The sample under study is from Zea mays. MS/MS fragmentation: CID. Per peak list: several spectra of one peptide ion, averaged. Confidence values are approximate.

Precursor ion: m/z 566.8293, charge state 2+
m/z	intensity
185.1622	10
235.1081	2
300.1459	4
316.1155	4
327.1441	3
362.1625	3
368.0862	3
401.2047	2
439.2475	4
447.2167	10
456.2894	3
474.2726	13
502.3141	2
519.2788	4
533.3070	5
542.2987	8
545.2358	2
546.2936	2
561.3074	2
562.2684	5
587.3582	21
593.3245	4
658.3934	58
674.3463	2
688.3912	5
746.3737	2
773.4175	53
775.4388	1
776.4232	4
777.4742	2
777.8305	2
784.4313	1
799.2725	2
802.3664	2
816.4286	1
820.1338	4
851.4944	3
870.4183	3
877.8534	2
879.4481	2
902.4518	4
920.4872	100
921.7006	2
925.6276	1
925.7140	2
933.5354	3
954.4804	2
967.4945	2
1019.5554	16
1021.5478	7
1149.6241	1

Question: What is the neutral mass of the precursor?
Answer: A neutral mass of 1131.644 Da follows from (m/z − 1.00728) × 2.

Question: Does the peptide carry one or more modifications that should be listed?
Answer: No reportable modification.

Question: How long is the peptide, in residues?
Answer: 9 residues.

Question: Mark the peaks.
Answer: [(474.2726, "y3 +LWR"), (587.3582, "y4 +L"), (658.3934, "y5 +A"), (773.4175, "y6 +D"), (920.4872, "y7 +F"), (1019.5554, "y8 +V"), (546.2936, "b5"), (185.1622, "a2"), (300.1459, "DAL internal"), (362.1625, "VFD internal"), (447.2167, "FDAL internal")]

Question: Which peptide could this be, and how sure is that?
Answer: IVFDALLWR (very high, 99%)